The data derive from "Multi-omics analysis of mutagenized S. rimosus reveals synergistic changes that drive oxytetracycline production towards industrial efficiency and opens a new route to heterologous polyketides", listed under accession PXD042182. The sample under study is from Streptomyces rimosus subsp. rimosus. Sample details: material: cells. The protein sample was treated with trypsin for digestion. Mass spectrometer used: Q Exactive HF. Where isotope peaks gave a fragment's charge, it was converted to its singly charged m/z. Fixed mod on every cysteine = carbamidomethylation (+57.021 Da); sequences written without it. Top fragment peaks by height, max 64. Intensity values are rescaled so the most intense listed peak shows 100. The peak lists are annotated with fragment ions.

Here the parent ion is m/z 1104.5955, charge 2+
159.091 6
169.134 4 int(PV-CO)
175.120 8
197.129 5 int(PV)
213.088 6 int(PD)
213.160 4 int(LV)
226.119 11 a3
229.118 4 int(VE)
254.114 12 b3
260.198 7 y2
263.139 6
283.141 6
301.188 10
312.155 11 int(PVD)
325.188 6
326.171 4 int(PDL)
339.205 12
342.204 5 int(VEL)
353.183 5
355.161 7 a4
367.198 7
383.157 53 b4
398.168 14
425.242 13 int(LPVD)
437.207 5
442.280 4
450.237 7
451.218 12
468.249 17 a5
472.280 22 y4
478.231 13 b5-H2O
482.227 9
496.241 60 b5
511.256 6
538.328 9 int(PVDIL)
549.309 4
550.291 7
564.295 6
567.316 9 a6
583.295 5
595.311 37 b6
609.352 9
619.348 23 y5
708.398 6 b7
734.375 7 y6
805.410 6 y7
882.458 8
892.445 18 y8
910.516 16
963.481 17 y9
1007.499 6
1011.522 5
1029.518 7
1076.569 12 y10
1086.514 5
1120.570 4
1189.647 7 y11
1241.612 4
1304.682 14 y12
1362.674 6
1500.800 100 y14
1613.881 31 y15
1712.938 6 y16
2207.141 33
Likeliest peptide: N[Ammonia-loss]GVELVLPVDILASADFPDLK
Assignment confidence: 70%
Runners-up: nothing close
Precursor neutral mass: 2207.176 Da